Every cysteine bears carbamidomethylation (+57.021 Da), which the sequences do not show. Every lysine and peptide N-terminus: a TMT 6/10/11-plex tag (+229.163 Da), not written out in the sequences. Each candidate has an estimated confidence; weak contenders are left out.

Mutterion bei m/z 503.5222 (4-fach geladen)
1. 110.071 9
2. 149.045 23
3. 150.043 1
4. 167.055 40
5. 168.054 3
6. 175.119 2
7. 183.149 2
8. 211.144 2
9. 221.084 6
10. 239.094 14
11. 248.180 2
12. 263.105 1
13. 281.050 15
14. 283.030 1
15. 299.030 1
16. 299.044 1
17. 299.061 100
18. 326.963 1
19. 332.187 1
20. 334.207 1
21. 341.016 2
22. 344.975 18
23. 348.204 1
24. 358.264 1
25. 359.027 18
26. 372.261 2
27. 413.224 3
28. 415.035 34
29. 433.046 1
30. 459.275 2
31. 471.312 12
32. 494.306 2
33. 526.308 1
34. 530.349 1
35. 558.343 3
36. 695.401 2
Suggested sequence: TQVHPLVNN(+0.98)DHIHTR
Confidence in the match: 0.55
Alternative assignments: TQVHPLVN(+0.98)NDHIHTR (prob. 0.30)
Measured neutral mass: 2010.060 Da
Peaks accounted for for the leading candidate:
110.071: imm(H)
175.119: y1
332.187: y5^2
348.204: b4^2
413.224: y3
459.275: b2
526.308: y4
530.349: a3
558.343: b3
695.401: b4

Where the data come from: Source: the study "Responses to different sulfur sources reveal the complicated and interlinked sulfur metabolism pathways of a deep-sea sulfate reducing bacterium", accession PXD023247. Sample species: Oceanidesulfovibrio marinus. Protein cleavage by trypsin. Spectra from Q Exactive Plus, fragmentation method HCD.